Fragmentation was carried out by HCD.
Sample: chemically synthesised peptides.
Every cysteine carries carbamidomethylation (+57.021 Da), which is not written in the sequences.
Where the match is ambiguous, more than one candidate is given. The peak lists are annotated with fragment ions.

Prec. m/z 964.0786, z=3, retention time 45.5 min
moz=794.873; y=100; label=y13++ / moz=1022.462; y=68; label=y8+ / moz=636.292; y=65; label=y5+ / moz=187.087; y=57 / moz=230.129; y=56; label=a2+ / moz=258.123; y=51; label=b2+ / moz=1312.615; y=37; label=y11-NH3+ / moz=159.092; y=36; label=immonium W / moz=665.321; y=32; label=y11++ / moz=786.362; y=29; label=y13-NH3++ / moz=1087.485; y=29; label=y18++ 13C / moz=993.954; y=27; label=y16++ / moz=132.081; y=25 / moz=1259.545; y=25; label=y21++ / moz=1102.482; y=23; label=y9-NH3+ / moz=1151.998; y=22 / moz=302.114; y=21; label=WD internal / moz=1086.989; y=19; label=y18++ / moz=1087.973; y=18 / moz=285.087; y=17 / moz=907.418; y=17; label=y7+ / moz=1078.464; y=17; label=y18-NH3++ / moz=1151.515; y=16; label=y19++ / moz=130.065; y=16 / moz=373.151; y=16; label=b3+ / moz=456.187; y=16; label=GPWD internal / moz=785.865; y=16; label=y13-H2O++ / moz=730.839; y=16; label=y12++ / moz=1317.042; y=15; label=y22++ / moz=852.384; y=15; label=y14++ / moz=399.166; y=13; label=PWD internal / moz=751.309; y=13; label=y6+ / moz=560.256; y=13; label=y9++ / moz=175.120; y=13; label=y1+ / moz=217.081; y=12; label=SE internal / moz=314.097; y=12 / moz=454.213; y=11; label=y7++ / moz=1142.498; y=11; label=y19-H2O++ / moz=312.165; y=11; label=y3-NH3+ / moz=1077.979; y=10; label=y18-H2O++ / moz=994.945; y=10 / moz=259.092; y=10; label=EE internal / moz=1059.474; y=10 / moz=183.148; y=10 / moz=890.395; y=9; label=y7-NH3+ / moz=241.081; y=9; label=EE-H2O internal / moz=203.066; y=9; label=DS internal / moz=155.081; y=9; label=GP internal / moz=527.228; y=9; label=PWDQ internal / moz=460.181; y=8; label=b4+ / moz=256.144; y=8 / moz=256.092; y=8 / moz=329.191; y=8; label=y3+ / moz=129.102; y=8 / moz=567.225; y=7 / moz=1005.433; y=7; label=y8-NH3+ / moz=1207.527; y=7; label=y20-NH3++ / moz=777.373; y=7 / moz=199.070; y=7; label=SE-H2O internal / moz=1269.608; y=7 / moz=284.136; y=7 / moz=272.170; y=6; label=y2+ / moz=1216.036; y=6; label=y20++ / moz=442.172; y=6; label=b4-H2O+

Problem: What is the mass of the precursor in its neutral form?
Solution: 2889.214 Da, where the mass equals 3 times (m/z − 1.00728).

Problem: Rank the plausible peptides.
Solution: AWDSEEEGPWDQMPLPDRDFCGPR
Est. probability: 0.99

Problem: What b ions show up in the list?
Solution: b2, b3 and b4.